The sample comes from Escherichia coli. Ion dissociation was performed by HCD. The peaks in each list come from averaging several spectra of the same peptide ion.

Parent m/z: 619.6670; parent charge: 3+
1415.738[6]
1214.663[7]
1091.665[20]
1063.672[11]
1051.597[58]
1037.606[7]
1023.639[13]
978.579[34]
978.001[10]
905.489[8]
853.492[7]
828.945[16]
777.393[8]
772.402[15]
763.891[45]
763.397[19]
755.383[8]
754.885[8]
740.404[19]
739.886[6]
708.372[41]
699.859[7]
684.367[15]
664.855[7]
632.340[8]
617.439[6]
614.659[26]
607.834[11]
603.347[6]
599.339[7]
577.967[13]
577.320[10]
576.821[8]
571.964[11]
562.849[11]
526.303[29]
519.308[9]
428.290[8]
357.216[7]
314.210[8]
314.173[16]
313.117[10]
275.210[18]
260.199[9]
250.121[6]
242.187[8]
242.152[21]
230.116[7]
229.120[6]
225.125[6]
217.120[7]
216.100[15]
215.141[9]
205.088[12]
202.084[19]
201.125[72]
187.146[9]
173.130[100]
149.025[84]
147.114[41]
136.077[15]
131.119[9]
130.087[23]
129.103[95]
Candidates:
  SLIQSNYPTLHQAEKK 99%
Chemical formula: C82H133N23O26 | Share of listed intensity explained: 63% | Bonds covered: 11 of 15 | Residues the ladder does not order: S1-L2, P8-T9, Q12-E14
Ion assignments: 147.114 is y1 +K, 275.210 is y2 +K, 603.347 is y5 +QAE, 740.404 is y6 +H, 853.492 is y7 +L, 1051.597 is y9 +PT, 526.303 is y9^2, 1214.663 is y10 +Y, 607.834 is y10^2, 664.855 is y11^2 +N, 1415.738 is y12 +S, 708.372 is y12^2, 772.402 is y13^2 +Q, 828.945 is y14^2 +I, 201.125 is b2 +SL, 314.210 is b3 +I, 129.103 is y1-H2O, 130.087 is y1-NH3, 699.859 is y12-NH3^2, 763.397 is y13-H2O^2, 763.891 is y13-NH3^2, 173.130 is a2, 187.146 is int. TL-CO, 202.084 is int. SN, 215.141 is int. TL, 216.100 is int. QS, 242.152 is int. IQ, 577.320 is int. PTLHQ, 136.077 is imm. Y